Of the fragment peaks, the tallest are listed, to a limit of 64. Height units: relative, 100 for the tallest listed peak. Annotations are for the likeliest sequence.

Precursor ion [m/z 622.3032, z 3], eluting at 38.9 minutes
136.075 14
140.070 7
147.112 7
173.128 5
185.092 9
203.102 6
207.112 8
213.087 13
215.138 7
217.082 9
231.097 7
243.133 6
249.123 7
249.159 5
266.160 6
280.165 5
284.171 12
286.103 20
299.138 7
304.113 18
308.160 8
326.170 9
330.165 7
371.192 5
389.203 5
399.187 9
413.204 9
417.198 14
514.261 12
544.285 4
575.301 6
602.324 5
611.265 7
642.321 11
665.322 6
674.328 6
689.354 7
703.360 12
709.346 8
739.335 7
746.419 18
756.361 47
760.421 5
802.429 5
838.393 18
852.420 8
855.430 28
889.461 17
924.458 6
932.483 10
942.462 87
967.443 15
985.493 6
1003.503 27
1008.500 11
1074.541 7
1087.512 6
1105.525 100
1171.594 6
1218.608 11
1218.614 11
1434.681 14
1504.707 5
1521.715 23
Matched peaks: y1 +K (147.112), y2 +H (284.171), y3²⁺ +E (207.112), y4 +T (514.261), y5 +Q (642.321), y6 +N (756.361), y7 +V (855.430), y8 +S (942.462), y9 +Y (1105.525), y10 +I (1218.614), y11²⁺ +E (674.328), y12 +S (1434.681), y13 +S (1521.715), b2 +ET (231.097), y2-H2O (266.160), y4-NH3²⁺ (249.123), y6-NH3 (739.335), y8-H2O (924.458), y9-H2O (1087.512), y11-H2O²⁺ (665.322), b2-H2O (213.087), b3-H2O (326.170), b4-H2O (413.204), a2 (203.102), internal-TL (215.138), internal-SE (217.082), internal-EI (243.133), internal-SSE-H2O (286.103), internal-SSE (304.113), internal-SEI (330.165), internal-TLSS (389.203), internal-LSSE (417.198), imm. Y (136.075)
Call: ETLSSEIYSVNQTEHK [high]
Mods: none
Precursor mass error: +1.5 ppm
Share of listed intensity explained: 66%
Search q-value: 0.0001
Neutral mass: 1863.888 Da
Order not shown by the fragments: E1-T2

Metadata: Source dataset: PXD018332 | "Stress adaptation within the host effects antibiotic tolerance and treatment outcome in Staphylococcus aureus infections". Taxonomy: Staphylococcus aureus. Sample conditions: extract: insoluble protein fraction, trypsin digest. Cleavage enzyme: trypsin. For these measurements the instrument was Q Exactive.